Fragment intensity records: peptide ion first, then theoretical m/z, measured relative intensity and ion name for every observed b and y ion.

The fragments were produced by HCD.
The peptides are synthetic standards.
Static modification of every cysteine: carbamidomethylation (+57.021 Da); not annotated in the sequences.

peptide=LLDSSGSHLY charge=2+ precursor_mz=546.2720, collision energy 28
> 182.081/3 y(1)
> 227.175/57 b(2)
> 295.165/3 y(2)
> 342.202/18 b(3)
> 399.193/2 b(8)^2+
> 429.234/3 b(4)
> 432.224/8 y(3)
> 455.735/1 b(9)^2+
> 489.730/3 y(9)^2+
> 519.256/3 y(4)
> 576.278/10 y(5)
> 663.310/13 y(6)
> 750.342/22 y(7)
> 797.379/4 b(8)
> 865.369/100 y(8)
> 978.453/16 y(9)

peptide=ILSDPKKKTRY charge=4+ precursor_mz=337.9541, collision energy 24
> 227.175/10 b(2)
> 307.527/100 y(7)^3+
> 314.207/1 b(3)
> 348.214/1 y(5)^2+
> 374.880/7 y(9)^3+
> 412.261/5 y(6)^2+
> 412.575/14 y(10)^3+
> 429.234/6 b(4)
> 439.230/2 y(3)
> 460.787/14 y(7)^2+
> 518.301/3 y(8)^2+
> 561.817/14 y(9)^2+
> 567.325/2 y(4)
> 695.420/2 y(5)

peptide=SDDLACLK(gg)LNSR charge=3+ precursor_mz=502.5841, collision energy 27
> 175.119/8 y(1)
> 203.066/59 b(2)
> 262.151/15 y(2)
> 318.093/63 b(3)
> 366.212/24 y(5)^2+
> 376.194/48 y(3)
> 422.754/18 y(6)^2+
> 431.177/9 b(4)
> 489.278/100 y(4)
> 502.769/80 y(7)^2+
> 509.237/2 b(8)^2+
> 538.287/83 y(8)^2+
> 594.830/26 y(9)^2+
> 622.801/2 b(10)^2+
> 652.343/59 y(10)^2+
> 662.245/9 b(6)
> 666.317/2 b(11)^2+
> 709.856/17 y(11)^2+
> 731.416/56 y(5)
> 775.329/5 b(7)
> 844.500/34 y(6)
> 1004.531/24 y(7)
> 1017.467/3 b(8)
> 1075.568/12 y(8)

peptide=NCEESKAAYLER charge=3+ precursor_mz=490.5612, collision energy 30
> 175.119/22 y(1)
> 209.126/5 y(3)^2+
> 275.081/25 b(2)
> 290.658/17 y(4)^2+
> 304.162/31 y(2)
> 374.650/2 b(6)^2+
> 404.123/7 b(3)
> 417.246/71 y(3)
> 425.743/12 y(7)^2+
> 469.259/36 y(8)^2+
> 533.166/5 b(4)
> 533.780/46 y(9)^2+
> 580.309/100 y(4)
> 598.301/48 y(10)^2+
> 620.198/4 b(5)
> 651.346/73 y(5)
> 678.317/45 y(11)^2+
> 722.383/81 y(6)
> 819.330/3 b(7)
> 850.478/8 y(7)
> 890.367/2 b(8)
> 937.510/10 y(8)
> 1066.553/6 y(9)

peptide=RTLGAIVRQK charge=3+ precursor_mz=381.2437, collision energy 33
> 147.113/4 y(1)
> 258.156/14 b(2)
> 265.674/5 y(4)^2+
> 275.171/3 y(2)
> 322.216/6 y(5)^2+
> 357.735/2 y(6)^2+
> 371.240/8 b(3)
> 386.245/1 y(7)^2+
> 428.262/72 b(4)
> 431.272/25 y(3)
> 434.280/13 b(8)^2+
> 442.787/3 y(8)^2+
> 498.309/6 b(9)^2+
> 499.299/100 b(5)
> 530.341/87 y(4)
> 612.383/14 b(6)
> 643.425/24 y(5)
> 711.451/3 b(7)
> 714.462/5 y(6)
> 771.484/8 y(7)

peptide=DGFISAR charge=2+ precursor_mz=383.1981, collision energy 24
> 173.056/11 b(2)
> 175.119/6 y(1)
> 223.640/4 y(4)^2+
> 246.156/6 y(2)
> 297.174/10 y(5)^2+
> 320.124/20 b(3)
> 333.188/100 y(3)
> 433.208/1 b(4)
> 446.272/88 y(4)
> 593.341/22 y(5)
> 650.362/8 y(6)

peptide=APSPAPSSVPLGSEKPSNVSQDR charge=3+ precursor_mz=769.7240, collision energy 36
> 169.097/54 b(2)
> 175.119/21 y(1)
> 256.129/31 b(3)
> 290.146/2 y(2)
> 353.182/45 b(4)
> 418.204/3 y(3)
> 424.219/13 b(5)
> 451.720/5 y(8)^2+
> 505.237/12 y(4)
> 515.767/5 y(9)^2+
> 521.272/11 b(6)
> 604.305/6 y(5)
> 608.304/5 b(7)
> 652.315/9 y(12)^2+
> 708.857/6 y(13)^2+
> 718.348/5 y(6)
> 757.384/81 y(14)^2+
> 794.404/6 b(9)
> 795.412/2 b(17)^2+
> 805.380/9 y(7)
> 806.918/5 y(15)^2+
> 850.434/4 y(16)^2+
> 893.950/7 y(17)^2+
> 902.433/100 y(8)
> 942.477/25 y(18)^2+
> 977.995/3 y(19)^2+
> 1009.513/2 b(21)^2+
> 1026.521/3 y(20)^2+
> 1030.528/14 y(9)
> 1070.037/2 y(21)^2+
> 1159.570/5 y(10)
> 1246.602/5 y(11)
> 1303.624/14 y(12)
> 1416.708/4 y(13)
> 1513.760/50 y(14)
> 1612.829/1 y(15)